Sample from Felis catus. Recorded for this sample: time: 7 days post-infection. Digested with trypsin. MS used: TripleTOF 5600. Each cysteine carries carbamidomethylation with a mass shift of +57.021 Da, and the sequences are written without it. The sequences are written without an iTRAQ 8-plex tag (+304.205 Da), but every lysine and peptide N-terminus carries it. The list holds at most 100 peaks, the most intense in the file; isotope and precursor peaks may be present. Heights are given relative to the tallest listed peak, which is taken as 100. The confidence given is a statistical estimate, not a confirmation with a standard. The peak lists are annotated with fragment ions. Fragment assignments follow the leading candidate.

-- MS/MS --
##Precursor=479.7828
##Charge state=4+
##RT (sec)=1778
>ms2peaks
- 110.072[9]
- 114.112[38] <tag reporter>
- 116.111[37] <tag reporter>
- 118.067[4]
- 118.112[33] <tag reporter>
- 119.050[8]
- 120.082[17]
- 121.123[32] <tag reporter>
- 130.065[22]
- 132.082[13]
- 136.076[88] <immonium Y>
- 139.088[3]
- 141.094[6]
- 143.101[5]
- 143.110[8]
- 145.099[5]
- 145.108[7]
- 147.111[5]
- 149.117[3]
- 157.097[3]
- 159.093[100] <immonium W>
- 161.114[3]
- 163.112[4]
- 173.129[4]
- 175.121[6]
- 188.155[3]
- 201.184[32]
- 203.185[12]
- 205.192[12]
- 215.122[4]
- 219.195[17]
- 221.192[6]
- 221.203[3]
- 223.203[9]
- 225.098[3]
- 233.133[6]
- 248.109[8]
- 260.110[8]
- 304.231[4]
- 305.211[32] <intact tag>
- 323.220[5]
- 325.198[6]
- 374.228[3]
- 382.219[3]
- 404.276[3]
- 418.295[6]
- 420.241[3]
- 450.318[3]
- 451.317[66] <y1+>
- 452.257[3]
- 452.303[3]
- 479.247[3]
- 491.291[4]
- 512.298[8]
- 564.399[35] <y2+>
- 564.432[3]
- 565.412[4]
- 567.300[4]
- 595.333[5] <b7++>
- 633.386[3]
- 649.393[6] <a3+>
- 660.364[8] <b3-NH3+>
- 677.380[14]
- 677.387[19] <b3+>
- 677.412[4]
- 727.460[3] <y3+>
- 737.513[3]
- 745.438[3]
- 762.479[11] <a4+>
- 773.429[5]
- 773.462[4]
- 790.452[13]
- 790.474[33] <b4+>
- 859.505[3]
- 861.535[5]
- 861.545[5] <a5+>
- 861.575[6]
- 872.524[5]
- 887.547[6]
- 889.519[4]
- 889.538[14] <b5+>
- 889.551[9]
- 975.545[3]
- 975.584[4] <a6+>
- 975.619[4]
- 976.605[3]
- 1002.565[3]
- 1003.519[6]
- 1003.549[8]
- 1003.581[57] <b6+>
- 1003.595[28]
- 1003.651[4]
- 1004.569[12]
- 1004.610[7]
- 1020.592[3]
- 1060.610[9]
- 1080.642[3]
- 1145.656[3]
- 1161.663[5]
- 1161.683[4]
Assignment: RSELVNWYLK (confidence 99%)
Calculated mass: 1915.1141 Da
Error: -6.3 ppm
Explained intensity: 55%
Protein's organism: Felis catus
Observed mass: 1915.102 Da